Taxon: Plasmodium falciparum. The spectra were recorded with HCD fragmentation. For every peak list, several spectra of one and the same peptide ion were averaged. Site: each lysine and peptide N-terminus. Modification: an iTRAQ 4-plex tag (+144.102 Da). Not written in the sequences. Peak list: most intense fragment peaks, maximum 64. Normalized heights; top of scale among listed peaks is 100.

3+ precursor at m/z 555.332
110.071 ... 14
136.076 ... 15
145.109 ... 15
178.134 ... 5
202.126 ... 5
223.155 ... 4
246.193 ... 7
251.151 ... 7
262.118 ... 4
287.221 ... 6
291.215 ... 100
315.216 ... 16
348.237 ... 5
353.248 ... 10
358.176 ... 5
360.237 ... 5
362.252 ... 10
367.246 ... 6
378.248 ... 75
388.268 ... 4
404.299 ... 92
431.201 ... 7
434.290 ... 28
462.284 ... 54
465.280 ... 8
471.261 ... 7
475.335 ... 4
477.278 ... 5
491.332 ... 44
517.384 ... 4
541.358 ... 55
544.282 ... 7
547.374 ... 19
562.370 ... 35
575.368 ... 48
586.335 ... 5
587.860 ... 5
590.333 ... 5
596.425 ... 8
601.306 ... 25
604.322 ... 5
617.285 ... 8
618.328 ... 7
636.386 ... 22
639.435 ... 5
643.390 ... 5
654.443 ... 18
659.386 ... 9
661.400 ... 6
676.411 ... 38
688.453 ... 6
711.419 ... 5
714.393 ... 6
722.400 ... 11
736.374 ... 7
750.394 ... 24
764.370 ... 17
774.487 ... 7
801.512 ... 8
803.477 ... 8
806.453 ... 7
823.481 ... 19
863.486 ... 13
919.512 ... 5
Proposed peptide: TFPPYLFIHLK [99%]
Chemical formula: C79[13C]6H126N16[15N]2O16 | Calculated mass: 1662.9741 Da | Intensity explained: 45% | Backbone bonds with an ion: 8 of 10
Peak identities: 291.215 (y1), 404.299 (y2), 541.358 (y3), 654.443 (y4), 801.512 (y5), 587.860 (y8²⁺), 636.386 (y9²⁺), 750.394 (b5), 863.486 (b6), 462.284 (a3), 722.400 (a5), 223.155 (internal-IH-CO), 251.151 (internal-IH), 358.176 (internal-PPY), 471.261 (internal-PPYL), 618.328 (internal-PPYLF), 110.071 (immonium H), 136.076 (immonium Y), 145.109 (intact tag)